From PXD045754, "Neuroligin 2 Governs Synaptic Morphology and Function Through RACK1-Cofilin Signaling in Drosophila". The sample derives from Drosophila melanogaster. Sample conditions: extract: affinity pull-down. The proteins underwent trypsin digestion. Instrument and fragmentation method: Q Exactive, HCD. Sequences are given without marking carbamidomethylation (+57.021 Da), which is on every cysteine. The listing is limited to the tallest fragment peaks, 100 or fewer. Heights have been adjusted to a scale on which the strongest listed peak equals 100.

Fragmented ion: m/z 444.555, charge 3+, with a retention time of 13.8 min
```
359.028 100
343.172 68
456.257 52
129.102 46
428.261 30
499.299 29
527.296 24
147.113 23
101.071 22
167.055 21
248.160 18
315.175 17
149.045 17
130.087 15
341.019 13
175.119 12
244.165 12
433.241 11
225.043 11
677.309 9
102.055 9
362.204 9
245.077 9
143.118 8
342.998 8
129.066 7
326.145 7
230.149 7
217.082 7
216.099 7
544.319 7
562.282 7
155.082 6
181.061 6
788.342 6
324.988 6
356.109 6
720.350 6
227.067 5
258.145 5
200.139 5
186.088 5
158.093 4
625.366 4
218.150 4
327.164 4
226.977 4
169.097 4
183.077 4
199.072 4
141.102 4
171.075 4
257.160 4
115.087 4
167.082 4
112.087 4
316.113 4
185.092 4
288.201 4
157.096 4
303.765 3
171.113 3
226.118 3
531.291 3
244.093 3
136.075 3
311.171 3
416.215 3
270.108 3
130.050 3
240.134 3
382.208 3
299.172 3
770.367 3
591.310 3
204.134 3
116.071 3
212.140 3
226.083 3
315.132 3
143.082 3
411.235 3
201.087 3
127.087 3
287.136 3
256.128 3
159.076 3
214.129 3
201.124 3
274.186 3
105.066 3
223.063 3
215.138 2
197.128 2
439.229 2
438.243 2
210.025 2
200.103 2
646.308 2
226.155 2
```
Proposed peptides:
- RGELAQDEANTK 0.99
Chemical formula: C53H90N18O22; Calculated mass: 1330.6477 Da; Explained intensity: 49%; Bond coverage: 10 of 11; Protein match: ATP synthase subunit gamma, mitochondrial (ATPsyngamma, O01666); Organism: Drosophila melanogaster; Measured neutral mass: 1330.643 Da; Cleavage: one end was not made by the enzyme
Ions assigned: 101.071 (imm(Q)), 102.055 (imm(E)), 112.087 (imm(R-NH3)), 116.071 (y2-NH3++), 129.102 (y1-H2O), 130.087 (y1-NH3), 147.113 (y1), 214.129 (b2), 230.149 (y2-H2O), 248.160 (y2), 287.136 (internal-ANT), 315.132 (internal-AQD), 315.175 (a3), 316.113 (internal-DEA), 326.145 (b3-NH3), 343.172 (b3), 362.204 (y3), 416.215 (y4-NH3), 428.261 (a4), 433.241 (y4), 438.243 (b4-H2O), 439.229 (b4-NH3), 456.257 (b4), 499.299 (a5), 527.296 (b5), 562.282 (y5), 677.309 (y6), 788.342 (y7-NH3)